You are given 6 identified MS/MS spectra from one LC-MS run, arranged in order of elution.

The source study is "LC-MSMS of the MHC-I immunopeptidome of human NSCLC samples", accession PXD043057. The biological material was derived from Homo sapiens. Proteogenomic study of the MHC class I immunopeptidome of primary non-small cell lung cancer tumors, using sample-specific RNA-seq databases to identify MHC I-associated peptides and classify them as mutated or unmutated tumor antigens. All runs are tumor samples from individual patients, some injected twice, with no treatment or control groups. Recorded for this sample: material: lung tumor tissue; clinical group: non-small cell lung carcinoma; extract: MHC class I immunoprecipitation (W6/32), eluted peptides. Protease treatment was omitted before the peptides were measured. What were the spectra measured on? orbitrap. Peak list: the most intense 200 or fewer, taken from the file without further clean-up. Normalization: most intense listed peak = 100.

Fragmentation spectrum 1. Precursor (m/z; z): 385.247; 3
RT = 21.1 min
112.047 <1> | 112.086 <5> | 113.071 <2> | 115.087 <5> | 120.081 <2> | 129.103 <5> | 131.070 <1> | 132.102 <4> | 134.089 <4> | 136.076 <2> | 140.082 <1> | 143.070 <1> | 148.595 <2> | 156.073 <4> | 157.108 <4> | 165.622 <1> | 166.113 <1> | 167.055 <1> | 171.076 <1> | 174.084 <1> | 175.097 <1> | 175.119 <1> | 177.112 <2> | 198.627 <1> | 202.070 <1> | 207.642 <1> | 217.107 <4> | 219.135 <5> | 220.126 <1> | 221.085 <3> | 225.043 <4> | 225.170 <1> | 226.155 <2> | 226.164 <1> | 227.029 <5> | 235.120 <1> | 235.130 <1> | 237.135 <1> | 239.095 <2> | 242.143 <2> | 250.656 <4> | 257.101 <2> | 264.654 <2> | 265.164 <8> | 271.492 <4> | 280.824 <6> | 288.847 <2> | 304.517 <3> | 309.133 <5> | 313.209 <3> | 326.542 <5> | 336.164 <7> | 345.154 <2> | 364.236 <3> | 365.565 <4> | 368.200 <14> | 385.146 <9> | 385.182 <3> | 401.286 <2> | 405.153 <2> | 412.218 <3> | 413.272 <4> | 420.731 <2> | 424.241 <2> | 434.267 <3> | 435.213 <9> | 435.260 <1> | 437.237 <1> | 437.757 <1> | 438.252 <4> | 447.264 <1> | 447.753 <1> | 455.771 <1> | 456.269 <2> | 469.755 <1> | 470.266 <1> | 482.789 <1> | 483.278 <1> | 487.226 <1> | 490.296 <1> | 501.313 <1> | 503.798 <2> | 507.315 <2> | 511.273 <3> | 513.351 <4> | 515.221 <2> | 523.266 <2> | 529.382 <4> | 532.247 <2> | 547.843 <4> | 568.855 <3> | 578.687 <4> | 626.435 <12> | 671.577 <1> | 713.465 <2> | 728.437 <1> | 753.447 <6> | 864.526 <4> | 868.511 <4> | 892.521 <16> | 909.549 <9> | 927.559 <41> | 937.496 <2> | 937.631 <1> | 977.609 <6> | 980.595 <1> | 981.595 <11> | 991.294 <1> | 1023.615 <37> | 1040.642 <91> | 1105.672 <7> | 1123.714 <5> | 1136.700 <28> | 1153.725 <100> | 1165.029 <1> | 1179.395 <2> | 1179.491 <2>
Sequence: RRQSPKRLL
Match confidence: high
Assigned peaks: 132.102 y1; 401.286 y3; 529.382 y4; 626.435 y5; 713.465 y6; 313.209 b2; 157.108 b2^2; 264.654 b4^2; 753.447 b6; 909.549 b7; 980.595 y8-17; 148.595 b2-17^2; 424.241 b3-17; 511.273 b4-17; 892.521 b7-17; 413.272 a3; 1153.725 precursor; 112.086 imm R-17

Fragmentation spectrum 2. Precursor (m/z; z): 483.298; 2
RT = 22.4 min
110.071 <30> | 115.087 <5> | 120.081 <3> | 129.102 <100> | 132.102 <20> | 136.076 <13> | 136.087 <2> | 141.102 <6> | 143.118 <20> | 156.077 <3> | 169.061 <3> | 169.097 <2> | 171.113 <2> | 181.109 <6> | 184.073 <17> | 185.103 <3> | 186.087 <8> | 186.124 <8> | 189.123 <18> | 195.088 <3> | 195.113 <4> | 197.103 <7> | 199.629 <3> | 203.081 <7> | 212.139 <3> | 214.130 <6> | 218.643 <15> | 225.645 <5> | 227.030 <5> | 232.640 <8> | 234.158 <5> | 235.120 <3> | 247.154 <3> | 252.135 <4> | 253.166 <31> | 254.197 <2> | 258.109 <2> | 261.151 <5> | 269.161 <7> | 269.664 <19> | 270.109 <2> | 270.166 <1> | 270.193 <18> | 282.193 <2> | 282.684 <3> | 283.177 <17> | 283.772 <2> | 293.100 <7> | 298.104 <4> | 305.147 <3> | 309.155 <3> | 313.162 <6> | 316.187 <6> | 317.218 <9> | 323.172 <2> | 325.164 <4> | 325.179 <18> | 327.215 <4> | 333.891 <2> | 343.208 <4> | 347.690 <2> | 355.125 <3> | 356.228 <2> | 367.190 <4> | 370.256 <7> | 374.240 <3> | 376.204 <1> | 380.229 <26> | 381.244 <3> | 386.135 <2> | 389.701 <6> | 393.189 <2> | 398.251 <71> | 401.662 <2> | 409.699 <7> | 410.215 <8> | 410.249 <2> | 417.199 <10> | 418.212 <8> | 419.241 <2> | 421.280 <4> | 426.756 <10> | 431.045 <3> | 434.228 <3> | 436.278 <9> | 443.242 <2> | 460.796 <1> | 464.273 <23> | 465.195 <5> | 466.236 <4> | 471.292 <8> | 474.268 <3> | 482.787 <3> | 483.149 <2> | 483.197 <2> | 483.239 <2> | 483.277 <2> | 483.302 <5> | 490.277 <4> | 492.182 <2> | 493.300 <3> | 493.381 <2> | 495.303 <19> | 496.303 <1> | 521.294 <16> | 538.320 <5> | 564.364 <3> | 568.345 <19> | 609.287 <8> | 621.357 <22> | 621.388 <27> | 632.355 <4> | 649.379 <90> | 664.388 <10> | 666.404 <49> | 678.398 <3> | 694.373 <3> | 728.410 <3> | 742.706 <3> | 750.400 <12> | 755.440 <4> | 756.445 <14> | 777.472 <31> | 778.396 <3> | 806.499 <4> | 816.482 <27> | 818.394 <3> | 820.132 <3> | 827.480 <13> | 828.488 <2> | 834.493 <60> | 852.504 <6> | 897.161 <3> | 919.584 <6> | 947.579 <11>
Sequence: IRQPPGKGL
Match confidence: very high
Assigned peaks: 132.102 y1; 189.123 y2; 317.218 y3; 374.240 y4; 471.292 y5; 568.345 y6; 852.504 y8; 426.756 y8^2; 270.193 b2; 398.251 b3; 495.303 b4; 649.379 b6; 777.472 b7; 834.493 b8; 171.113 y2-18; 356.228 y4-18; 253.166 b2-17; 632.355 b6-17; 316.187 b6-18^2; 816.482 b8-18; 370.256 a3; 806.499 a8; 252.135 internal PPG; 283.177 internal PGK; 323.172 internal QPP; 380.229 internal PPGK; 496.303 b4 isotope

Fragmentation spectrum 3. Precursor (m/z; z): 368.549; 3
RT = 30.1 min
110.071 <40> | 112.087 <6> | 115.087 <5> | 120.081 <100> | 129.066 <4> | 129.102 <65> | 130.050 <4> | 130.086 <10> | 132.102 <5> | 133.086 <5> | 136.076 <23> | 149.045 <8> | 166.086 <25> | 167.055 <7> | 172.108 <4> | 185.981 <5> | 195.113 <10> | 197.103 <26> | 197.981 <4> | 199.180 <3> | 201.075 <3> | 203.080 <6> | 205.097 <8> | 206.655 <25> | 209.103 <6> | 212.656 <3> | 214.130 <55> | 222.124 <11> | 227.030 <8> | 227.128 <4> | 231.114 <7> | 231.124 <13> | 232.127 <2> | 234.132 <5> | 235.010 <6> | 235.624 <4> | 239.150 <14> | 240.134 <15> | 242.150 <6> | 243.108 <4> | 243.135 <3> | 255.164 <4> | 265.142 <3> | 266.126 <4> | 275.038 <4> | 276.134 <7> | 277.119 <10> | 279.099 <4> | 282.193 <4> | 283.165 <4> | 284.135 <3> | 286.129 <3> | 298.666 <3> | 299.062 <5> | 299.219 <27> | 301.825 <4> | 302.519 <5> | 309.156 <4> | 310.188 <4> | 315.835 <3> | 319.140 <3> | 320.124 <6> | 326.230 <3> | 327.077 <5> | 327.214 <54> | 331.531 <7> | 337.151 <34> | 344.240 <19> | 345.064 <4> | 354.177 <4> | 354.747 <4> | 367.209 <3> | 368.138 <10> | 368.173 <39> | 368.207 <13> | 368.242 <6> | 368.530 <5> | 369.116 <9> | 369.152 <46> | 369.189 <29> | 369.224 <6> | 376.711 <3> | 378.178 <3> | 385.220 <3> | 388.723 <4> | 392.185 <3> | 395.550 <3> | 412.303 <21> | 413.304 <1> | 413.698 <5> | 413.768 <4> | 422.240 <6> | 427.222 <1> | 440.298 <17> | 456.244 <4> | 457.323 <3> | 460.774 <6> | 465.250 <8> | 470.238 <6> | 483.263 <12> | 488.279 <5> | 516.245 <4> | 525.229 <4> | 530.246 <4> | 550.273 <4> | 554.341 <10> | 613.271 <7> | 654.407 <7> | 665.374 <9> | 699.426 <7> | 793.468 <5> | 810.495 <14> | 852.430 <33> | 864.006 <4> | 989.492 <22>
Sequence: GRIINQKQF
Match confidence: very high
Assigned peaks: 166.086 y1; 422.240 y3; 214.130 b2; 327.214 b3; 440.298 b4; 554.341 b5; 810.495 b7; 276.134 y2-18; 277.119 y2-17; 197.103 b2-17; 310.188 b3-17; 665.374 b6-17; 793.468 b7-17; 460.774 b8-18^2; 299.219 a3; 412.303 a4; 385.220 internal QKQ; 112.087 imm R-17; 120.081 imm F; 413.304 a4 isotope

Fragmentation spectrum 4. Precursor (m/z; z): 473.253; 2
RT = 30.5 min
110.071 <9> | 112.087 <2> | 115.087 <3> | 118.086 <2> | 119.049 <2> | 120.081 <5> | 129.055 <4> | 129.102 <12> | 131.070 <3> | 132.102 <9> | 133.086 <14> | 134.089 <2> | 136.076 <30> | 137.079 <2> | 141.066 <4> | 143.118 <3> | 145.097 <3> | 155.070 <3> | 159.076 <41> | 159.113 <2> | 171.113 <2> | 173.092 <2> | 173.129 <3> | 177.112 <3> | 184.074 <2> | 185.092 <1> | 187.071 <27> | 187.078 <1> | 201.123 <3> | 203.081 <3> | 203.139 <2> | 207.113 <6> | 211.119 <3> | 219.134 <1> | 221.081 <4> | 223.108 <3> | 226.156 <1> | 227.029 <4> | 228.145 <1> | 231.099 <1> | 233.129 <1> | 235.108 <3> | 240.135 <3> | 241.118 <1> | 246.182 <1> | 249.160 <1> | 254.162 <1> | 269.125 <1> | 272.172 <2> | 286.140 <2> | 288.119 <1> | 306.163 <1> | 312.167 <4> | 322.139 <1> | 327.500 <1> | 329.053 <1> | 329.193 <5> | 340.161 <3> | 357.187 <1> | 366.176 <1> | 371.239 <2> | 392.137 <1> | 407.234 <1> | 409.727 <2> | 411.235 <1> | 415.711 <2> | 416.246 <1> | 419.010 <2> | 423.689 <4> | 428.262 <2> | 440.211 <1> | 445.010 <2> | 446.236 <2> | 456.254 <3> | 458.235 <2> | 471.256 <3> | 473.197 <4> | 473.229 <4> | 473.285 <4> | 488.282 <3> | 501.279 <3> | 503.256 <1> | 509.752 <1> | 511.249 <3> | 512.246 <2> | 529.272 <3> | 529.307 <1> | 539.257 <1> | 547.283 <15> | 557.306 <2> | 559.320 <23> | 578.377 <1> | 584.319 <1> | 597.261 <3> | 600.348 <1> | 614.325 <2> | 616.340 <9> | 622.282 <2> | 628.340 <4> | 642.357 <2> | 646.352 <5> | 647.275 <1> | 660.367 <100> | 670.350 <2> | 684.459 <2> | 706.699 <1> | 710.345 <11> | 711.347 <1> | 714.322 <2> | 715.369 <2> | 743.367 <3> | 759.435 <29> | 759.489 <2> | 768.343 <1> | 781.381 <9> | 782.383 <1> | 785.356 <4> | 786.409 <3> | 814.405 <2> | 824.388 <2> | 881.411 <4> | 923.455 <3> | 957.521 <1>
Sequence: DAVTAREAI
Match confidence: very high
Assigned peaks: 132.102 y1; 203.139 y2; 488.282 y4; 559.320 y5; 660.367 y6; 759.435 y7; 187.071 b2; 286.140 b3; 614.325 b6; 743.367 b7; 814.405 b8; 471.256 y4-17; 642.357 y6-18; 440.211 b5-18; 159.076 a2; 715.369 a7; 786.409 a8; 143.118 internal AV-28; 145.097 internal TA-28; 171.113 internal AV; 173.092 internal TA; 173.129 internal VT-28; 201.123 internal VT; 228.145 internal AR; 329.193 internal TAR; 357.187 internal ARE; 428.262 internal VTAR; 458.235 internal TARE; 112.087 imm R-17

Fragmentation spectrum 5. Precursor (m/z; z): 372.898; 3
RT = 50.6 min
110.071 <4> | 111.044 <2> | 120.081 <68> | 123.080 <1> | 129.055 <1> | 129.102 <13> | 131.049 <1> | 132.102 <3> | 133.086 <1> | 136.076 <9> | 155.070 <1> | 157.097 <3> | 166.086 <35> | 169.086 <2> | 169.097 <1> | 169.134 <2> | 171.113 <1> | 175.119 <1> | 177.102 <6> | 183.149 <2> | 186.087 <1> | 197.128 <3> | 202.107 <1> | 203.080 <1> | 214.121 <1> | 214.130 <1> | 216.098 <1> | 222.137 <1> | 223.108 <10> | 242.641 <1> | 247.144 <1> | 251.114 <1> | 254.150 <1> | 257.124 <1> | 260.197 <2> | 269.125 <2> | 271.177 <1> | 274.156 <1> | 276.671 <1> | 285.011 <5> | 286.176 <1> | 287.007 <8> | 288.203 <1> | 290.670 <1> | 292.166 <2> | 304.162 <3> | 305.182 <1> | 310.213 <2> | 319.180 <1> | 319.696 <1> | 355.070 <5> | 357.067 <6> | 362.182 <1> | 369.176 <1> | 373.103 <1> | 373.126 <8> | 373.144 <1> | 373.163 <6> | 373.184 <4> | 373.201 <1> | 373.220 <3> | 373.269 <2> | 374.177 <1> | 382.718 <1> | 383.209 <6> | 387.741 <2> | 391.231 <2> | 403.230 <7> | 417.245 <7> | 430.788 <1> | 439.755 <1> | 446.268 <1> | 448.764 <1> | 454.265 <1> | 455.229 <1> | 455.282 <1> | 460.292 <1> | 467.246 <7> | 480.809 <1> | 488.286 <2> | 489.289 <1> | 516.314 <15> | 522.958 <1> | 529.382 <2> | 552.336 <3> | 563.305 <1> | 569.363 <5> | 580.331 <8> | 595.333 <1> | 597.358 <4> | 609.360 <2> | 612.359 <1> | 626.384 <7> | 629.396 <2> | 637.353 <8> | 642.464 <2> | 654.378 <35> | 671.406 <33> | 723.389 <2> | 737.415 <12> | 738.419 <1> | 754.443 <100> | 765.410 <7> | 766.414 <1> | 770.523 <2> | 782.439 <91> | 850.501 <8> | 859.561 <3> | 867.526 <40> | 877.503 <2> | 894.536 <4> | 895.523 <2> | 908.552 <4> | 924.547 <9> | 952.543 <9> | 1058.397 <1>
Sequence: KYPVLVERI
Match confidence: high
Assigned peaks: 132.102 y1; 288.203 y2; 417.245 y3; 516.314 y4; 629.396 y5; 292.166 b2; 488.286 b4; 271.177 y2-17; 274.156 b2-18; 460.292 a4; 136.076 imm Y; 489.289 b4 isotope

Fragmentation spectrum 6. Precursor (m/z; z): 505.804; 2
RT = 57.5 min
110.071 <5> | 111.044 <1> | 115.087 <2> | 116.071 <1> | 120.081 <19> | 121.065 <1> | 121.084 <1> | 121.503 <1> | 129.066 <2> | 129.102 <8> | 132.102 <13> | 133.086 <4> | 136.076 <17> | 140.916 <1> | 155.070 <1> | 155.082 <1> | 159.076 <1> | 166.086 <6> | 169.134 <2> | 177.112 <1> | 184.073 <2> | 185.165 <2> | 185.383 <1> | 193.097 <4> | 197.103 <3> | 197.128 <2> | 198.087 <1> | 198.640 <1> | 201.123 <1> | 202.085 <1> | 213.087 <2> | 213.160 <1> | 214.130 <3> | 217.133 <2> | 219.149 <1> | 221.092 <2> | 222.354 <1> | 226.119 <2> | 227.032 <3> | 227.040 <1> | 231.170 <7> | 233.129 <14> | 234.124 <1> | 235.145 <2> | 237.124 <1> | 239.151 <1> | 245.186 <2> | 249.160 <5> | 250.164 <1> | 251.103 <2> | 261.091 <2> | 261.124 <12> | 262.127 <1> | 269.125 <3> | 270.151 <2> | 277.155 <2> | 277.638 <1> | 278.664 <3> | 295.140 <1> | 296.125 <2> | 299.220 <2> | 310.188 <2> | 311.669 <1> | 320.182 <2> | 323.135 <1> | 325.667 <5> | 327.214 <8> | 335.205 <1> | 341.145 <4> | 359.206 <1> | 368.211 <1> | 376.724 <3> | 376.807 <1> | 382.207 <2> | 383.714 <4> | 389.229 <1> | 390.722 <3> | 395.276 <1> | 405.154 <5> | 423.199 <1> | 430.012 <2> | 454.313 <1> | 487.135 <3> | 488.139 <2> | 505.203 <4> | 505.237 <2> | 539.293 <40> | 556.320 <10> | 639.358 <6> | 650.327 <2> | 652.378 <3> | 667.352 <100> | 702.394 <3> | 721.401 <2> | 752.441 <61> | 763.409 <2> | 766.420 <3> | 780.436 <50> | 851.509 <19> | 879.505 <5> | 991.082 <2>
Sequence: GRIPDQLVI
Match confidence: very high
Assigned peaks: 132.102 y1; 231.170 y2; 214.130 b2; 327.214 b3; 539.293 b5; 270.151 b5^2; 667.352 b6; 780.436 b7; 390.722 b7^2; 879.505 b8; 213.160 y2-18; 197.103 b2-17; 310.188 b3-17; 650.327 b6-17; 325.667 b6-17^2; 763.409 b7-17; 382.207 b7-17^2; 299.220 a3; 639.358 a6; 752.441 a7; 851.509 a8; 213.087 internal PD; 341.145 internal PDQ